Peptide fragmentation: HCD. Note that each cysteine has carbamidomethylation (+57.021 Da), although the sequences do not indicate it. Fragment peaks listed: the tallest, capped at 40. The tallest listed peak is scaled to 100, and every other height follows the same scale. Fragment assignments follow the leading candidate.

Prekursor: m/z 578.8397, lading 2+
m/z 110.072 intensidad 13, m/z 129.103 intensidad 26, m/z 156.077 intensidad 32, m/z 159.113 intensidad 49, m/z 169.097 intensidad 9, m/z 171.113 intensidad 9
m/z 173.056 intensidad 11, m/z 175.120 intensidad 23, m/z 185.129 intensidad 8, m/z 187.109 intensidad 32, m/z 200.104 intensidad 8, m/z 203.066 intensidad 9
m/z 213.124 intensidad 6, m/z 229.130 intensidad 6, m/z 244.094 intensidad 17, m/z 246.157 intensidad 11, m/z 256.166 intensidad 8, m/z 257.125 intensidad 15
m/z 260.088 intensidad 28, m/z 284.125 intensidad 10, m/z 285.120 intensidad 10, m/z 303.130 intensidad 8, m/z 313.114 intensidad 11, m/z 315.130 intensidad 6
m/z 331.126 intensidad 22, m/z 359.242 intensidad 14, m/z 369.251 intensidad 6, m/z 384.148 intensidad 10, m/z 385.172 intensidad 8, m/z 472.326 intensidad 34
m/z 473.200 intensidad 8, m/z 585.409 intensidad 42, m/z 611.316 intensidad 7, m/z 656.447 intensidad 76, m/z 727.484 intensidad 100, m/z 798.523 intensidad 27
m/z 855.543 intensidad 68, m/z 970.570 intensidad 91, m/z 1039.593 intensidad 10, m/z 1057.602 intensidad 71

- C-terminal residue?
  Arginine [R].

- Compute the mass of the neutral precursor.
  1155.665 Da, which is the difference m/z − 1.00728 multiplied by 2.

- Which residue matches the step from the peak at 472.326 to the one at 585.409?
  gap=113.083; residue=leucine or isoleucine (L/I); residue mass=113.084

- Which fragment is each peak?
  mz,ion
159.113,a2
169.097,b2-18
173.056,internal-DG
175.120,y1
185.129,internal-AI
187.109,b2
200.104,internal-GAA
203.066,internal-SD
229.130,y2-17
244.094,internal-DGA
246.157,y2
256.166,internal-AAI
260.088,internal-SDG
284.125,b3-18
315.130,internal-DGAA
331.126,internal-SDGA
359.242,y3
369.251,internal-AAIL
472.326,y4
585.409,y5
656.447,y6
727.484,y7
798.523,y8
855.543,y9
970.570,y10
1039.593,y11-18
1057.602,y11

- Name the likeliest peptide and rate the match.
  VSDGAAAILLAR (99%)